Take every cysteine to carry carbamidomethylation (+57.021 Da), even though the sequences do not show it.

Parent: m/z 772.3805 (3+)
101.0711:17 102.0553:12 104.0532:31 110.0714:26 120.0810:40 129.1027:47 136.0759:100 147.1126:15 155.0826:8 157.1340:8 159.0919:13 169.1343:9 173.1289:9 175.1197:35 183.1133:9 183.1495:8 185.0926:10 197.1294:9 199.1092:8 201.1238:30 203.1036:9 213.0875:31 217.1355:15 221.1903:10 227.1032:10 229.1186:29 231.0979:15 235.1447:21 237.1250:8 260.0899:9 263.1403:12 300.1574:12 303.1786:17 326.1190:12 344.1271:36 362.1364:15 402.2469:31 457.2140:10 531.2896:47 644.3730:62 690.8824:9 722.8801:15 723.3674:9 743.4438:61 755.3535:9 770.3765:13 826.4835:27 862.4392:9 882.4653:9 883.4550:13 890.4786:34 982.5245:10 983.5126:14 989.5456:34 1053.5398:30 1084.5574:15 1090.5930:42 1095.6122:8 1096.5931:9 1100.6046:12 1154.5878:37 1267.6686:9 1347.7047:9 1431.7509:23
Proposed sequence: ETMLSDGLNSLTYM[+15.9949]VLEVQR (99%)
Molecular formula: C98H163N25O35S2 | Precursor mass error: +0.5 ppm | Intensity explained: 63% | Bonds covered: 12 of 19 | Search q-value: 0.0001
Fragment matches:
101.0711 17 Q immonium
102.0553 12 a1
104.0532 31 M immonium
110.0714 26 ?
120.0810 40 ?
129.1027 47 ?
136.0759 100 Y immonium
147.1126 15 ?
155.0826 8 ?
157.1340 8 ?
159.0919 13 ?
169.1343 9 ?
173.1289 9 int. LS-CO
175.1197 35 y1
183.1133 9 int. LS-H2O
183.1495 8 ?
185.0926 10 ?
197.1294 9 ?
199.1092 8 ?
201.1238 30 int. LS
203.1036 9 a2
213.0875 31 b2-H2O
217.1355 15 ?
221.1903 10 ?
227.1032 10 ?
229.1186 29 int. EV
231.0979 15 b2
235.1447 21 ?
237.1250 8 ?
260.0899 9 int. SDG
263.1403 12 ?
300.1574 12 ?
303.1786 17 y2
326.1190 12 ?
344.1271 36 b3-H2O
362.1364 15 b3
402.2469 31 y3
457.2140 10 b4-H2O
531.2896 47 y4
644.3730 62 y5
690.8824 9 ?
722.8801 15 ?
723.3674 9 ?
743.4438 61 y6
755.3535 9 ?
770.3765 13 ?
826.4835 27 y7-CH4SO
862.4392 9 ?
882.4653 9 ?
883.4550 13 ?
890.4786 34 y7
982.5245 10 ?
983.5126 14 ?
989.5456 34 y8-CH4SO
1053.5398 30 y8
1084.5574 15 ?
1090.5930 42 y9-CH4SO
1095.6122 8 ?
1096.5931 9 ?
1100.6046 12 ?
1154.5878 37 y9
1267.6686 9 y10
1347.7047 9 ?
1431.7509 23 ?

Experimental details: Protease: trypsin. The data come from Orbitrap Exploris 480.